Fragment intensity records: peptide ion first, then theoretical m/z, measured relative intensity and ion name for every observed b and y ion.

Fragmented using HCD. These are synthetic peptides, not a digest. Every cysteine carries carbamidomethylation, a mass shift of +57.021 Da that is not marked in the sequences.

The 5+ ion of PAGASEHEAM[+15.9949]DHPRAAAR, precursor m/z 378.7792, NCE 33
169.10 7 b2
175.12 15 y1
226.12 6 b3
246.16 2 y2
260.15 2 y7^3
272.67 3 y5^2
297.16 4 b4
317.19 3 y3
321.20 56 y6^2
325.65 3 b7^2
384.19 2 b5
388.23 10 y4
389.73 100 y7^2
390.17 3 b8^2
425.69 1 b9^2
447.24 8 y8^2
459.89 6 y12^3
513.23 1 b6
520.76 2 y9^2
531.91 2 y14^3
555.59 1 y15^3
556.27 7 y10^2
574.60 1 y16^3
620.80 8 y11^2
625.25 1 b12^2
641.38 2 y6
689.33 3 y12^2
778.44 5 y7

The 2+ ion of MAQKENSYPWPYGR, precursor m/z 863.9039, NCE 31
175.12 6 y1
203.08 10 b2
232.14 10 y2
331.14 16 b3
395.20 6 y3
459.24 4 b4
492.26 60 y4
570.27 8 y9^2
588.28 13 b5
678.34 11 y5
698.84 21 y11^2
702.32 4 b6
762.87 4 y12^2
775.39 100 y6
789.36 1 b7
798.38 7 y13^2
938.45 22 y7
952.42 7 b8
1025.48 23 y8
1139.53 45 y9
1235.55 4 b10
1268.57 51 y10
1396.66 20 y11
1524.72 2 y12

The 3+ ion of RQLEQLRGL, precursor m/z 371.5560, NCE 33
132.10 90 y1
285.17 100 b2
345.22 34 y3
398.25 77 b3
458.31 49 y4
527.29 21 b4
586.37 43 y5

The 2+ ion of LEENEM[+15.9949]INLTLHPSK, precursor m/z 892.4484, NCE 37
147.11 19 y1
234.14 29 y2
243.13 39 b2
331.20 100 y3
372.18 4 b3
468.26 22 y4
486.22 3 b4
581.34 3 y5
615.26 5 b5
682.39 18 y6
795.47 12 y7
909.52 25 y8
1022.60 18 y9

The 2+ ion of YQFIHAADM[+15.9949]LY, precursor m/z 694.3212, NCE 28
182.08 52 y1
292.13 65 b2
295.17 42 y2
439.20 12 b3
473.72 26 b8^2
547.24 78 b9^2
603.78 9 b10^2
689.34 10 b5
760.38 12 b6
831.41 16 b7
836.36 8 y7
946.44 45 b8
949.44 10 y8
1093.48 100 b9
1096.51 44 y9
1206.56 28 b10

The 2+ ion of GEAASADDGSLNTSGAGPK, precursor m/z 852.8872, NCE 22
258.11 33 b3
301.19 57 y3
416.18 72 b5
516.28 36 y6
602.24 37 b7
617.33 28 y7
645.30 37 y14^2
717.27 39 b8
731.37 84 y8
931.48 56 y10
988.51 71 y11
1103.53 82 y12
1218.56 100 y13
1289.60 89 y14
1376.63 58 y15

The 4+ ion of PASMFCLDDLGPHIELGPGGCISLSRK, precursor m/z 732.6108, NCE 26
147.11 4 y1
169.10 67 b2
252.17 1 y4^2
256.13 46 b3
295.68 17 y5^2
303.21 3 y2
352.23 18 y6^2
387.17 23 b4
390.25 16 y3
432.24 11 y7^2
460.75 9 y8^2
503.33 17 y4
534.24 18 b5
537.79 26 y10^2
541.96 2 y15^3
566.30 16 y11^2
574.31 14 y16^3
590.36 76 y5
593.32 16 y17^3
622.84 8 y12^2
631.01 100 y18^3
669.35 15 y19^3
687.36 12 y13^2
694.27 6 b6
703.45 21 y6
707.70 15 y20^3
721.32 8 b13^2
743.91 8 y14^2
745.39 18 y21^3
777.86 3 b14^2
798.73 29 y22^3
812.44 2 y15^2
842.38 6 b15^2
847.76 32 y23^3
860.96 7 y16^2
863.48 5 y7
889.47 13 y17^2
891.44 9 y24^3
898.92 5 b16^2
920.45 29 y25^3
922.38 4 b8
927.43 15 b17^2
944.13 10 y26^3
946.01 6 y18^2
977.52 4 y9
1003.53 6 y19^2
1004.47 4 b19^2
1032.98 6 b20^2
1037.41 14 b9
1061.04 14 y20^2
1074.57 2 y10
1112.99 7 b21^2
1117.58 11 y21^2
1131.59 2 y11
1150.49 2 b10
1197.60 8 y22^2
1271.13 4 y23^2